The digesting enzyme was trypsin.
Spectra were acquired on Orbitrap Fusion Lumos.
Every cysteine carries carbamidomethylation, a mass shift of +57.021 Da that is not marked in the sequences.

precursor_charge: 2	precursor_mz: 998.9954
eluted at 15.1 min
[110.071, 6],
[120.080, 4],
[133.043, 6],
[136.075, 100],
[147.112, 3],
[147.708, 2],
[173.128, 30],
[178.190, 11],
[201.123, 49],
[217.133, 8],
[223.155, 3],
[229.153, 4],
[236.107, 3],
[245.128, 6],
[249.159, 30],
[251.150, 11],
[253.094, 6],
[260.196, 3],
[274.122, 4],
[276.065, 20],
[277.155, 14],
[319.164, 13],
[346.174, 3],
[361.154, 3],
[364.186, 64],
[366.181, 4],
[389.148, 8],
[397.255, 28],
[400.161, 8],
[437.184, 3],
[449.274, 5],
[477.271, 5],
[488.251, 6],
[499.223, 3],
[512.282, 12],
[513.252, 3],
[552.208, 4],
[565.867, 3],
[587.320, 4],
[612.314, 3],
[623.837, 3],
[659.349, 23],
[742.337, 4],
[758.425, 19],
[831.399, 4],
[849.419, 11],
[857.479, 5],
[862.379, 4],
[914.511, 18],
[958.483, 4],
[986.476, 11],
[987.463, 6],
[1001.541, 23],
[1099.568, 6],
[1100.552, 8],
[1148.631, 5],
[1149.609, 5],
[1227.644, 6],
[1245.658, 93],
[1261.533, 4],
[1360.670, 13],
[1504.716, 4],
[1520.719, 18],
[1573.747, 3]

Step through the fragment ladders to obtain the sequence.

The neutral mass of the precursor (m/z 998.9954, 2+) is 1995.976 Da.

y fragments, read from the C-terminus, starting with one water and one proton (19.018):
y1 147.112: +128.094 = K
y2 260.196: +113.084 = L/I
y3 397.255: +137.059 = H
y4 512.282: +115.027 = D
y5 659.349: +147.067 = F
y6 758.425: +99.076 = V
y7 857.479: +99.054 = V
y8 914.511: +57.032 = G
y9 1001.541: +87.030 = S
y11 1245.658: +244.117 = maybe F + P, or L/I + M; order not shown
y13 1520.719: +275.061 = maybe C(+57.02) + D; order not shown
Gap from the last y ion to MH+: 476.26 = a stretch of undetermined residues

Here is the b series, read from the N-terminus and starting from a proton (1.007):
b2 201.123: +200.116 = maybe L/I + S, or T + V; order not shown
b3 364.186: +163.063 = Y
b4 477.271: +113.085 = L/I

Combined: {200.116}YL{275.061}{244.117}SGVVFDHLK. These steps give only the mass of each gap. L stands for leucine or isoleucine, which have the same mass.

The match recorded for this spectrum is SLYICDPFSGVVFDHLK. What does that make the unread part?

The gap of 200.116 is SL, calculated 200.116.
The gap of 275.061 is C[+57.0215]D, calculated 275.058.
The gap of 244.117 is PF, calculated 244.121.
Its calculated mass is 1995.976 Da, and the precursor gives 1995.976.

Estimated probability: 0.99
Peaks accounted for:
- 110.071: Imm-H
- 120.080: Imm-F
- 133.043: Imm-C(cam)
- 136.075: Imm-Y
- 147.112: y1
- 173.128: a2
- 201.123: b2
- 217.133: int. PF-CO
- 223.155: int. HL-CO
- 245.128: int. PF
- 249.159: int. LY-CO
- 251.150: int. HL
- 253.094: int. DH
- 260.196: y2
- 274.122: int. IC
- 276.065: int. CD
- 277.155: int. LY
- 346.174: b3-H2O
- 364.186: b3
- 389.148: int. ICD
- 397.255: y3
- 400.161: int. FDH
- 437.184: int. YIC
- 449.274: a4
- 477.271: b4
- 488.251: int. PFSGV
- 512.282: y4
- 552.208: int. YICD
- 587.320: int. PFSGVV
- 659.349: y5
- 758.425: y6
- 857.479: y7
- 914.511: y8
- 1001.541: y9
- 1227.644: y11-H2O
- 1245.658: y11
- 1520.719: y13